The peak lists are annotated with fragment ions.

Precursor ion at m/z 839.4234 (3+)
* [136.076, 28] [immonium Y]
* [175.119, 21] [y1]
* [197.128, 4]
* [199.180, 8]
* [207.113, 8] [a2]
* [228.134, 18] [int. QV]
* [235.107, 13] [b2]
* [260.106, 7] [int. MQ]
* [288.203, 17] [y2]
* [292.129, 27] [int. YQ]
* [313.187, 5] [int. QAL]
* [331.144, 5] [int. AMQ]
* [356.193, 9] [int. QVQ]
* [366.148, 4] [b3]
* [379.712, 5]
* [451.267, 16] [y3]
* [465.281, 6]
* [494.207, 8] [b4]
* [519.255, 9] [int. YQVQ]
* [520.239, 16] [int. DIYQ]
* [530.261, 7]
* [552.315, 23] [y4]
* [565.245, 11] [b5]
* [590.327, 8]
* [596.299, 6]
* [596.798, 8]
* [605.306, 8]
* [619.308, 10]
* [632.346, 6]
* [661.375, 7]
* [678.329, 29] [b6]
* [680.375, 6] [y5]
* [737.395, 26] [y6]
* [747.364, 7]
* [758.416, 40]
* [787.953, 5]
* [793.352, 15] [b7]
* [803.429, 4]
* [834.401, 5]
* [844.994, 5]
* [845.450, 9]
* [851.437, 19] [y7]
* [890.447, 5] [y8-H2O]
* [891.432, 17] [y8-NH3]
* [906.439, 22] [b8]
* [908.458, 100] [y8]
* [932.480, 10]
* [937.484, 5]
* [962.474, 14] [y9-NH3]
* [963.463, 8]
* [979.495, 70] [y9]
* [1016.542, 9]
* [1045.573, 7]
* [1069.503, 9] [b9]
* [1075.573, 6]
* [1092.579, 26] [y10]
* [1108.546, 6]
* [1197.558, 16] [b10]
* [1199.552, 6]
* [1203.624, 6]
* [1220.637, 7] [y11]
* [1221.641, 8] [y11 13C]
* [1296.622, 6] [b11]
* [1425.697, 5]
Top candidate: YAMQALDIYQVQIAGNGQTYIR, probability 0.99
Matched intensity: 74%; Bond coverage: 20 of 21; Protein's organism: Homo sapiens; Precursor neutral mass: 2515.248 Da; Order taken from the database: Y1-A2

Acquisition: In terms of species, the sample is from Homo sapiens. Peptides were produced with trypsin as the protease. Fragmentation | HCD.